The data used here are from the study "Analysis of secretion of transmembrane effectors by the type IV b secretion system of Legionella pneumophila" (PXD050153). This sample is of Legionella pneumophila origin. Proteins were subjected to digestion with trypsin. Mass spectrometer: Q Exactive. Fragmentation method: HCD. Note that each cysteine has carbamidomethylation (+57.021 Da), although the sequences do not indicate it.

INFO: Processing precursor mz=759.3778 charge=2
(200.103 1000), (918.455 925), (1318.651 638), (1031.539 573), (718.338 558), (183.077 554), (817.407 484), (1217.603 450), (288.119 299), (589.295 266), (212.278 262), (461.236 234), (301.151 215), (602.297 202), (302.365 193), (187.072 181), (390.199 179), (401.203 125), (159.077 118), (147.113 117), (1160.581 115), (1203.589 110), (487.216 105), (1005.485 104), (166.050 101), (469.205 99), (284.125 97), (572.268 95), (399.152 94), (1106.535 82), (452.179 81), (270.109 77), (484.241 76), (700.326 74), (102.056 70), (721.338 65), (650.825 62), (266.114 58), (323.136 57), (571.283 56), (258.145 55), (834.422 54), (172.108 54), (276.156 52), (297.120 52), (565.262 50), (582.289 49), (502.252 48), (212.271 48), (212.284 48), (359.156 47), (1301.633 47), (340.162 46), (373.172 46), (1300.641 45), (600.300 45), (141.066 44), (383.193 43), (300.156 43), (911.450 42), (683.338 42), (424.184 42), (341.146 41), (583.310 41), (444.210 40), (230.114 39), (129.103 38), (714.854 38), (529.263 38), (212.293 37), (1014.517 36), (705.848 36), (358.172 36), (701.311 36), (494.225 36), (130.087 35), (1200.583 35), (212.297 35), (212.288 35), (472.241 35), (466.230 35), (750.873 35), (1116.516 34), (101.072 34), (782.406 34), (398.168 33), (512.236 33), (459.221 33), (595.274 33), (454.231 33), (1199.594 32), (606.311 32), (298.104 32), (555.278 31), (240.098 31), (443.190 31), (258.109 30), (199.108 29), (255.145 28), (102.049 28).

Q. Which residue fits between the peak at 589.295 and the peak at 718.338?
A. The residue mass of glutamate (E) is 129.043, which matches the gap of 129.043.

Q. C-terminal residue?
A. K = lysine.

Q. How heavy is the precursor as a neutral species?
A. The value is 1516.741 Da, the product of (m/z − 1.00728) and 2.

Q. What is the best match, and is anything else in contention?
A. AQTGELTVEQANEK
Estimated probability: 99%

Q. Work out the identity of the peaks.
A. 101.072: imm. Q, 102.056: imm. E, 129.103: y1-H2O, 130.087: y1-NH3, 141.066: internal-TG-H2O, 147.113: y1, 159.077: internal-TG, 172.108: a2, 183.077: b2-NH3, 187.072: internal-GE, 200.103: b2, 230.114: internal-QT, 240.098: internal-EQ-H2O, 258.109: internal-EQ, 258.145: y2-H2O, 270.109: internal-TGE-H2O, 276.156: y2, 284.125: b3-NH3, 288.119: internal-TGE, 300.156: internal-GEL, 301.151: b3, 340.162: b4-H2O, 341.146: b4-NH3, 358.172: b4, 373.172: y3-NH3, 390.199: y3, 401.203: internal-TGEL, 443.190: internal-EQAN, 444.210: y4-NH3, 459.221: a5, 461.236: y4, 469.205: b5-H2O, 487.216: b5, 571.283: y5-H2O, 572.268: y5-NH3, 582.289: b6-H2O, 589.295: y5, 600.300: b6, 650.825: y12-H2O++, 683.338: b7-H2O, 700.326: y6-H2O, 701.311: y6-NH3, 714.854: y13-H2O++, 718.338: y6, 782.406: b8-H2O, 817.407: y7, 911.450: b9-H2O, 918.455: y8, 1014.517: y9-NH3, 1031.539: y9, 1160.581: y10, 1199.594: y11-H2O, 1200.583: y11-NH3, 1217.603: y11, 1300.641: y12-H2O, 1301.633: y12-NH3, 1318.651: y12

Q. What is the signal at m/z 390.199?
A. m/z 390.199 is due to y3, that is, the last 3 residues (NEK), charge 1+.